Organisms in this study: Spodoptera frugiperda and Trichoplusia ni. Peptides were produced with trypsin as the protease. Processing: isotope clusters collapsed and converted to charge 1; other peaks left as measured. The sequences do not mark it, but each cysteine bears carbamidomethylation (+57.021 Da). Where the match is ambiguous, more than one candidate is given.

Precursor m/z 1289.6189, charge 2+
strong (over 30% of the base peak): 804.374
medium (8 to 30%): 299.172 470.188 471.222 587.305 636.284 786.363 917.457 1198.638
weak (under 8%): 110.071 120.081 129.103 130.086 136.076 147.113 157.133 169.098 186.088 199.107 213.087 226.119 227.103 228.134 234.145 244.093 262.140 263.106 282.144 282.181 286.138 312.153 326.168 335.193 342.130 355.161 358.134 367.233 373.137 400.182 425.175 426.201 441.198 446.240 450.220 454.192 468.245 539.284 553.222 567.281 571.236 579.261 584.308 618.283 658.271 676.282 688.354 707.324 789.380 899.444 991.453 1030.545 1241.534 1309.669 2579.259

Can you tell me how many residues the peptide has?
The peptide is 24 residues long.

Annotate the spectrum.
- 147.11: y1 +K
- 234.15: y2 +S
- 335.19: y3 +T
- 450.22: y4 +D
- 579.26: y5 +E
- 636.28: y6 +G
- 707.32: y7 +A
- 804.37: y8 +P
- 917.46: y9 +I
- 1030.55: y10 +I
- 1198.64: y12 +PA
- 286.14: b3 +GDI
- 400.18: b4 +N
- 471.22: b5 +A
- 584.31: b6 +L
- 129.10: y1-H2O
- 130.09: y1-NH3
- 618.28: y6-H2O
- 786.36: y8-H2O
- 899.44: y9-H2O
- 1309.67: y13-NH3
- 454.19: b5-NH3
- 567.28: b6-NH3
- 991.45: b9-NH3
- 169.10: int(PA)
- 186.09: int(NA)
- 226.12: int(QP)
- 228.13: int(IN)
- 244.09: int(DQ)
- 282.18: int(PAI)
- 299.17: int(INA)
- 355.16: int(PAGE)
- 373.14: int(EDQ)
- 446.24: int(NALF)
- 470.19: int(EDQP)
- 571.24: int(PAGEDT)
- 120.08: imm F
- 136.08: imm Y

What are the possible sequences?
GDINALFNYEDQPAIIPAGEDTSK, probability 0.99

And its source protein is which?
Minor histocompatibility antigen H13 (LOC118265925, A0A2H1VV03, Spodoptera frugiperda), residues 341 to 364.

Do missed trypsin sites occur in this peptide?
No.

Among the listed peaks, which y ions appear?
y1, y2, y3, y4, y5, y6, y7, y8, y9, y10 and y12.